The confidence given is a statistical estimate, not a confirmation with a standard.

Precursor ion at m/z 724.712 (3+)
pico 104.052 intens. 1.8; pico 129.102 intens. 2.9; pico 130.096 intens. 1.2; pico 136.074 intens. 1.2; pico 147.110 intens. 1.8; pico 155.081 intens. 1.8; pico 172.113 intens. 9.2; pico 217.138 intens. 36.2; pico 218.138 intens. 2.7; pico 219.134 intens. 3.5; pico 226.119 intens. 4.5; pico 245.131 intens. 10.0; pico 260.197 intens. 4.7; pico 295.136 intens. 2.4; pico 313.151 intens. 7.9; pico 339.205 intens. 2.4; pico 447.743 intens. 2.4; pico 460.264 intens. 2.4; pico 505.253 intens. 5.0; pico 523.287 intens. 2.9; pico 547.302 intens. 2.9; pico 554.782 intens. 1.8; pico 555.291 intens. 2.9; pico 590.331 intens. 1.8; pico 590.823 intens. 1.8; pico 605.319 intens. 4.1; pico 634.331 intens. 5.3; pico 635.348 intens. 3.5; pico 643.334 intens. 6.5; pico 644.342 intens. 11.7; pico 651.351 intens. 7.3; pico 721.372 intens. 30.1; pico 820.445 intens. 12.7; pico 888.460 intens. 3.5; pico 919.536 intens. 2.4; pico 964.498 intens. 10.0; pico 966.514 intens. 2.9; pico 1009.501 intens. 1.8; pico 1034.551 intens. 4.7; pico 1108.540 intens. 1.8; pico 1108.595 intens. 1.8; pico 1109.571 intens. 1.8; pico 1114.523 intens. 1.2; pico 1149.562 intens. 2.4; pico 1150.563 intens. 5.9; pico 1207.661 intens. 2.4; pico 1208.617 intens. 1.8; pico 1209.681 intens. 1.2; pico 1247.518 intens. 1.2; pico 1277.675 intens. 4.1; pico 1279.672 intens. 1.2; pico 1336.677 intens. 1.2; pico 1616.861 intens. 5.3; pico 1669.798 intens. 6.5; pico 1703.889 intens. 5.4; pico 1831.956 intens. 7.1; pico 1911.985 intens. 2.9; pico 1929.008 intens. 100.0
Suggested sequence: MIPGASPLQKDDVVSSSAEIK [99%]
Mods: none
Chemical formula: C93H158N24O33S
Theoretical neutral mass: 2171.1144 Da
Share of listed intensity explained: 41%
Measured neutral mass: 2171.114 Da
Stretches of unproven order: M1-I2, P3-Q9, S17-E19
Marked peaks:
imm(M): 104.052
y1-H2O: 129.102
y1: 147.110
a2: 217.138
internal PGA: 226.119
b2: 245.131
y2: 260.197
internal PGAS: 313.151
internal PLQ: 339.205
y9^2+: 460.264
internal PGASPL: 523.287
y5: 547.302
y6: 634.331
y19^3+: 643.334
y7: 721.372
y8: 820.445
y19^2+: 964.498
y10: 1034.551
y11: 1149.562
y12: 1277.675

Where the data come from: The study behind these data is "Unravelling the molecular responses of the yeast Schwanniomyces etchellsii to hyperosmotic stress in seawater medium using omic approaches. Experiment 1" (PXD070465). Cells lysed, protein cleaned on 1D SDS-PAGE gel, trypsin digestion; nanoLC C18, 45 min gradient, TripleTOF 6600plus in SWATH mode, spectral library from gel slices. The digest was prepared with trypsin. Mass spectrometer used: TripleTOF 6600+.